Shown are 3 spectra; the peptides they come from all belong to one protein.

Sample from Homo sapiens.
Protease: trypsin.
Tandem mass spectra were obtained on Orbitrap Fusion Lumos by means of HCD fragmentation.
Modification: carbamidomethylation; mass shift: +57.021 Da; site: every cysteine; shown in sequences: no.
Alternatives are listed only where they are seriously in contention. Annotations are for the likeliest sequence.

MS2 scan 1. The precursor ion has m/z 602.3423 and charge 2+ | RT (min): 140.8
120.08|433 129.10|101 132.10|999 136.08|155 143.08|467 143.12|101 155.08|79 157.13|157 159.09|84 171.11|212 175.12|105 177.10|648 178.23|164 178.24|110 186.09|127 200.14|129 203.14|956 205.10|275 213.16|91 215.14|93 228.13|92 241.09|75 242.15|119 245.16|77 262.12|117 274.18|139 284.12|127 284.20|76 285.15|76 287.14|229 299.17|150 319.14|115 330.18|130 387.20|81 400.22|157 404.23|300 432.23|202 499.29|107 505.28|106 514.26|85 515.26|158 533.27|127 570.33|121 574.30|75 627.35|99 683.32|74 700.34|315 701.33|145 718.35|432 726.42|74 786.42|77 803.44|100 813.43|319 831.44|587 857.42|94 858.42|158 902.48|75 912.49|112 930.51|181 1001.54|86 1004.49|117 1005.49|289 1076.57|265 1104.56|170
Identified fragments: immonium F (120.08) | y1 (132.10) | internal AA (143.08) | internal GL-CO (143.12) | internal GL (171.11) | a2 (177.10) | internal GQ (186.09) | y2 (203.14) | b2 (205.10) | internal IV (213.16) | internal LT (215.14) | internal GGL (228.13) | internal QI (242.15) | b3 (262.12) | y3 (274.18) | internal IVA (284.20) | internal TGQ (287.14) | internal GQI (299.17) | b4 (319.14) | internal LTGQ (400.22) | a5 (404.23) | b5 (432.23) | a6 (505.28) | b6-H2O (515.26) | b6 (533.27) | b8-H2O (700.34) | b8 (718.35) | a9 (803.44) | b9-H2O (813.43) | b9 (831.44) | b10-H2O (912.49) | b10 (930.51) | b11 (1001.54)
Match: GFGGLTGQIVAAL 99%

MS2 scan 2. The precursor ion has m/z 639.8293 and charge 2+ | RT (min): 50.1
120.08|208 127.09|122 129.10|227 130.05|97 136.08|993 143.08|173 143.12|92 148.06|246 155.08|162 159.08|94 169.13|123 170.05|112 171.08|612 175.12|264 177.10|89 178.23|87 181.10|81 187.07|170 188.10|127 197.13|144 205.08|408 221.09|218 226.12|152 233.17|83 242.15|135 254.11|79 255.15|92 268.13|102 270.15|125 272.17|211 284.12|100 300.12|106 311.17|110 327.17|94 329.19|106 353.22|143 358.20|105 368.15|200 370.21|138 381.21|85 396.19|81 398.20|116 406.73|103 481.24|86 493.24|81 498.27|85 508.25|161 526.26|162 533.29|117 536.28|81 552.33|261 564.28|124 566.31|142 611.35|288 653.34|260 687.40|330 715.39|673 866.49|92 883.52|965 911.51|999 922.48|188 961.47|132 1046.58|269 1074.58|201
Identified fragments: y1-H2O (130.05) | immonium Y (136.08) | y1 (148.06) | y2-H2O (187.07) | y2 (205.08) | b6++ (358.20) | y3 (368.15) | b7++ (406.73) | b5 (552.33) | b10++ (566.31) | a6 (687.40) | b6 (715.39) | a8 (883.52) | b8 (911.51) | a9 (1046.58) | b9 (1074.58)
Match: RPALNYPVYGE 99%

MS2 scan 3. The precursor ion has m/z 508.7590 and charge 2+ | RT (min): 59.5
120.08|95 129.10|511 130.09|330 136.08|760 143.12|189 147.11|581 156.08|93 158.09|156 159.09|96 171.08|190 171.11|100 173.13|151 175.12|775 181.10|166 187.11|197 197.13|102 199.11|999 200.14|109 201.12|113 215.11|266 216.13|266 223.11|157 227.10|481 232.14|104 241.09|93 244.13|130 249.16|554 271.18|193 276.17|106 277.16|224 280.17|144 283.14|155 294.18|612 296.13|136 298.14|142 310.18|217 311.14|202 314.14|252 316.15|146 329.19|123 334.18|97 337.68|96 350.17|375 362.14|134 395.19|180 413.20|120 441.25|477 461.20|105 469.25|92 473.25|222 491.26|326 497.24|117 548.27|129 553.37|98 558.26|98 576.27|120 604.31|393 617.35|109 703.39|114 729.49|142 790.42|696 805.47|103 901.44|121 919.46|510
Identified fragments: immonium F (120.08) | y1-H2O (129.10) | y1-NH3 (130.09) | immonium Y (136.08) | y1 (147.11) | internal SV (187.11) | a2 (199.11) | b2 (227.10) | y2-H2O (276.17) | y2-NH3 (277.16) | internal YF-CO (283.14) | y2 (294.18) | b3-H2O (296.13) | internal ESV-H2O (298.14) | internal YF (311.14) | b3 (314.14) | internal ESV (316.15) | internal SVY (350.17) | b4-H2O (395.19) | b4 (413.20) | y3 (441.25) | internal SVYF (497.24) | a5 (548.27) | b5-H2O (558.26) | b5 (576.27) | y4 (604.31) | y5 (703.39) | y6 (790.42) | y7-H2O (901.44) | y7 (919.46)
Match: PESVYFFK 99%

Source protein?
Proteoglycan 4 (PRG4, Q92954).

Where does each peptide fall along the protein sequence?
GFGGLTGQIVAAL (1235-1247), PESVYFFK (1256-1263), RPALNYPVYGE (1285-1295).

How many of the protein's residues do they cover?
2% of the protein: 32 of 1404 residues.